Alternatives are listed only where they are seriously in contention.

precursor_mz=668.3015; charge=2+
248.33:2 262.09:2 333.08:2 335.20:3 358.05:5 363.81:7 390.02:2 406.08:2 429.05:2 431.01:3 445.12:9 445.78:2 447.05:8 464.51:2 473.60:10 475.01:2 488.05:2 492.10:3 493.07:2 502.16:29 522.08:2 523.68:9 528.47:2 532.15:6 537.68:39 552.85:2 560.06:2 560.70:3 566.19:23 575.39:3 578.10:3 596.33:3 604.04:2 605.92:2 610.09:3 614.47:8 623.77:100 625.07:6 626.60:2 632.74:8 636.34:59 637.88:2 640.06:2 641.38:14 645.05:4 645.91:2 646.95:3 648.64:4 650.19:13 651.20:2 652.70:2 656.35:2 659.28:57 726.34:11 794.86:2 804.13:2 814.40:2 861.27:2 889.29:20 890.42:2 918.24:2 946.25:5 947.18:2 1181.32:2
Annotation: y3 = 262.09, y4 = 333.08, y6-18 = 429.05, y10(2+) = 431.01, b7(2+) = 445.12, b8(2+) = 473.60, b9(2+) = 502.16, b4 = 532.15, b10(2+) = 537.68, b11(2+) = 566.19, y7 = 610.09, b12(2+) = 623.77, a5 = 641.38, precursor-18(2+) = 659.28, b6 = 726.34, b7 = 889.29, b7 M+1 = 890.42, b8 = 946.25, b8 M+1 = 947.18
Proposed peptide: (tmt)-GMGGHGYGGAGDA
Chance of being right: 0.99
Alternative assignments: none in contention
Modified residues: a TMT 6/10/11-plex tag on the N-terminus | Elemental formula: C52[13C]4H83N16[15N]O19S | Monoisotopic mass: 1334.5876 Da | Precursor mass error: +0.6 ppm | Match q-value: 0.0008 | Neutral mass: 1334.588 Da | Peptide ends: one end was not made by the enzyme | Residues whose order the peaks leave open: G1-G3, H5-G6

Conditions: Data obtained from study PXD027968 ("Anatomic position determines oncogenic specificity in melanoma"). Species of origin: Homo sapiens. The sample: strain: WM3918; material: melanoma cells; genotype: CRKL overexpression; extract: anti-V5 immunoprecipitation; multiplexed groups: V5-tagged CRKL bait (6 replicates) and untagged CRKL control (5 replicates). The proteins had been digested by trypsin. Run on Orbitrap Fusion Lumos, fragmented with CID. Fragment m/z values are accurate only to about 0.5.